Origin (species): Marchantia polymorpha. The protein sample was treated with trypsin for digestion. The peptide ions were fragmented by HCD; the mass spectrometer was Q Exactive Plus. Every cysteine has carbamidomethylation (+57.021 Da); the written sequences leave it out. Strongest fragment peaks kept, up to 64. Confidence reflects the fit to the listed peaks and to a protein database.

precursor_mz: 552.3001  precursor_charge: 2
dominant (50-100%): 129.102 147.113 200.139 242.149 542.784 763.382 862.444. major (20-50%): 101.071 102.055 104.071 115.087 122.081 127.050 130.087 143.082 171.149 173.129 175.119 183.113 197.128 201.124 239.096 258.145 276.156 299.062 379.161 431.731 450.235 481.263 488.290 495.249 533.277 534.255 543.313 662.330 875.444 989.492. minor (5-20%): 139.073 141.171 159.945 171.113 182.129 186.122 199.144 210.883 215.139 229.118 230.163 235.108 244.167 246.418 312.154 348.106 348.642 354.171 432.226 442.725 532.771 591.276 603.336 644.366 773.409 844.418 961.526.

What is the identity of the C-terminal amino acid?
Lysine, K.

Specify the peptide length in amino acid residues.
Its length is 10 residues.

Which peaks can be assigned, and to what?
102.06,imm. E
115.09,a2
129.10,y1-H2O
130.09,y1-NH3
143.08,b2
147.11,y1
242.15,b3
258.15,y2-H2O
276.16,y2
431.73,y7 2+
481.26,y8 2+
662.33,y5
763.38,y6
862.44,y7
961.53,y8

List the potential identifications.
AAVVTEKEEK
Reliability: 99%
Other contenders: none

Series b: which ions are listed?
b2 and b3.

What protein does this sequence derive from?
Fungal lipase-type domain-containing protein (AXG93_2190s1240, A0A176WHD8), residues 460 to 469.

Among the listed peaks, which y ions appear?
y1, y2, y5, y6, y7 and y8.